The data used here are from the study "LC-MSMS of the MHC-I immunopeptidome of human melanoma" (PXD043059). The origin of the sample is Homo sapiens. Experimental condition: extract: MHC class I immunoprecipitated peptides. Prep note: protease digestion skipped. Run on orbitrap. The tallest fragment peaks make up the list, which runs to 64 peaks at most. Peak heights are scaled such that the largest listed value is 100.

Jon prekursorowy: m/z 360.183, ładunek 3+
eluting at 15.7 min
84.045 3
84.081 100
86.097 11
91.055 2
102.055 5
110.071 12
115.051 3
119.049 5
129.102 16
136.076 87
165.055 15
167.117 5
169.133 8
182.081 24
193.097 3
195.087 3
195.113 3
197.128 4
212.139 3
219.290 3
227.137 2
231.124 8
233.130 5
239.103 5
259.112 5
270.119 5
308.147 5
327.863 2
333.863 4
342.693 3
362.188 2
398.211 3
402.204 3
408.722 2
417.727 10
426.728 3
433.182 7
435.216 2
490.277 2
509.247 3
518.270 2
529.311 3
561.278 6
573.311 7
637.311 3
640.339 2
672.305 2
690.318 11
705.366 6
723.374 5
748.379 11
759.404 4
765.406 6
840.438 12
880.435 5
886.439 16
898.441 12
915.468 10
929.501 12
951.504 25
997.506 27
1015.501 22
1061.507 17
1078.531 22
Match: KM[+15.9949]IEKHGGY (almost certain)
Mods: oxidation on M2 | Calculated mass: 1077.5277 Da | Intensity explained: 54% | Bonds covered: 6 of 8 | Protein match: Importin-7 (IPO7, O95373) | Residues: 1009-1017 | Observed mass: 1077.527 Da | Order taken from the database: K1-M2, H6-G7
Annotated peaks: {"84.045": "immonium E-H2O", "84.081": "immonium K-NH3", "86.097": "immonium L/I", "102.055": "immonium E", "110.071": "immonium H", "136.076": "immonium Y", "182.081": "y1", "195.113": "b3(2+)", "212.139": "b2-CH4SO", "239.103": "y2", "259.112": "b2-NH3", "402.204": "y7(2+)", "433.182": "y4", "561.278": "y5", "672.305": "y6-H2O", "690.318": "y6", "765.406": "b6-H2O", "840.438": "b7", "880.435": "b8-NH3", "886.439": "y8-CH4SO", "1078.531": "parent"}